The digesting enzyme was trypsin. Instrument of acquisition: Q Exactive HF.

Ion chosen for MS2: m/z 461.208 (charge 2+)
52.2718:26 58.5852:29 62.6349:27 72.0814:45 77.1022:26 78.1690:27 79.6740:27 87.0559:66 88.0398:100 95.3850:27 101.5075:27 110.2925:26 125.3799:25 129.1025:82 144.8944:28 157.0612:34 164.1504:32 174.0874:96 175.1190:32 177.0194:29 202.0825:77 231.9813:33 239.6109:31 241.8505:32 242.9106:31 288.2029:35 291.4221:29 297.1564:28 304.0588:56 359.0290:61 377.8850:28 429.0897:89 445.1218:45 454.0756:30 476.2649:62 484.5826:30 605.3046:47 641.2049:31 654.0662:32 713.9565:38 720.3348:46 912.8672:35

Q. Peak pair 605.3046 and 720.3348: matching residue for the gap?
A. The residue matching the gap of 115.0302 is aspartate (D), residue mass 115.0269.

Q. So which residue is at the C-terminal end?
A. Arginine (R).

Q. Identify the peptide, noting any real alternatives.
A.
- NSDEGMIR | very high, 99%

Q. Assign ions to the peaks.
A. Imm-D at 88.0398 | a2+ at 174.0874 | b2+ at 202.0825 | a1+ at 87.0559 | y4+ at 476.2649 | y5+ at 605.3046 | y6+ at 720.3348 | y2+ at 288.2029 | y1+ at 175.1190

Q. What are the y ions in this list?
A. y1, y2, y4, y5 and y6.

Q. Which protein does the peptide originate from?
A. Glucose-methanol-choline oxidoreductase (CNAG_05258, J9VS38), residues 499 to 506.